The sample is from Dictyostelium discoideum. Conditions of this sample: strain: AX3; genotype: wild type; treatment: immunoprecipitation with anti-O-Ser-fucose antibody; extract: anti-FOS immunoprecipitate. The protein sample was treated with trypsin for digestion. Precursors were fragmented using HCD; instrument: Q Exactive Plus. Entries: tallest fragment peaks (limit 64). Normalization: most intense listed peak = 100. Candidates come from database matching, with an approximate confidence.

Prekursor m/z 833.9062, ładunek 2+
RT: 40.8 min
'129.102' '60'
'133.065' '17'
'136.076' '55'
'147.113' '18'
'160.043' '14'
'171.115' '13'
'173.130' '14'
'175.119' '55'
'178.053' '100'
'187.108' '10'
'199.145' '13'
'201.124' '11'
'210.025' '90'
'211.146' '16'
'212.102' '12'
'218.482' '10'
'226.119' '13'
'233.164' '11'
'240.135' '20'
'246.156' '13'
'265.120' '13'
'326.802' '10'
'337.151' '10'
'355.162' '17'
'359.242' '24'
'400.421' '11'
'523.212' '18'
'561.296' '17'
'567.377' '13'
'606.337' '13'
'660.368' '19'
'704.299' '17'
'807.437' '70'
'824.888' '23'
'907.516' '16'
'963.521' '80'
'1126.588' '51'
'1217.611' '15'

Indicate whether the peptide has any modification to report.
Yes. Mods: cyclisation to pyroglutamate on the N-terminus.

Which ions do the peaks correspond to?
175.119 = y1 +R; 246.156 = y2 +A; 359.242 = y3 +I; 561.296 = y5 +SD; 660.368 = y6 +V; 807.437 = y7 +F; 963.521 = y9 +GV; 1126.588 = y10 +Y; 240.135 = b2 +[-17.0265]-QK; 355.162 = b3 +D; 704.299 = b6 +GEY; 337.151 = b3-H2O; 523.212 = b5-H2O; 187.108 = internal VS; 136.076 = imm Y

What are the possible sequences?
[-17.0265]-QKDGEYGVFVSDIAR (confidence 99%)

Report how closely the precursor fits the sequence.
Theoretical m/z = 833.9072, thus error = -1.2 ppm.

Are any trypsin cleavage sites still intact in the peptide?
No cut occurred after K2, so the count is 1.

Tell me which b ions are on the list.
b2, b3 and b6.